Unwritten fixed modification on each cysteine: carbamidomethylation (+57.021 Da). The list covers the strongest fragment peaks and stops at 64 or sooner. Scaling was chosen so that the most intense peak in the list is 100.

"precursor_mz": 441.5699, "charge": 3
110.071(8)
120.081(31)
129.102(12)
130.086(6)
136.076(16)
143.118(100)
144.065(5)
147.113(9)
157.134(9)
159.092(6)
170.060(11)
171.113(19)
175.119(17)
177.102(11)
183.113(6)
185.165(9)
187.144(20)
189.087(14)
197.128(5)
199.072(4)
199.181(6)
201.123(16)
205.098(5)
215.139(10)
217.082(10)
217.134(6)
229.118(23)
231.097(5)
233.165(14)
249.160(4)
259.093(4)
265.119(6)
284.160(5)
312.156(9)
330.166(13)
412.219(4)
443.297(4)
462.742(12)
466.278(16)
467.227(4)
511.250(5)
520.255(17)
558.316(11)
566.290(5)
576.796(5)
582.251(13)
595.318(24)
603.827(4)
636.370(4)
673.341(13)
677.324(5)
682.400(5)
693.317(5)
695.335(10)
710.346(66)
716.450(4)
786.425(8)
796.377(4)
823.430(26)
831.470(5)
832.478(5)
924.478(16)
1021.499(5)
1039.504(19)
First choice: GLIDTIDEYRK
Assignment confidence: 99%
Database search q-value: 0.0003
Precursor neutral mass: 1321.688 Da
Residues whose order the peaks leave open: G1-L2, Y9-R10
What each peak is:
143.12: a2
710.35: y5
823.43: y6
595.32: y4
229.12: ID internal
187.14: TI-CO internal
1039.50: y8
171.11: b2
520.26: y8++
201.12: ID-CO internal
136.08: Imm-Y
466.28: y3
924.48: y7
189.09: DT-CO internal
330.17: IDT internal
129.10: y1-H2O
462.74: y7++
215.14: TI internal
217.08: DT internal
147.11: y1
312.16: IDT-H2O internal
130.09: y1-NH3
511.25: y8-H2O++
197.13: TI-H2O internal
693.32: y5-NH3
576.80: y9++
1021.50: y8-H2O
412.22: y6++
199.07: DT-H2O internal

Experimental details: The digest was prepared with trypsin. Acquisition: HCD on Orbitrap Exploris 480.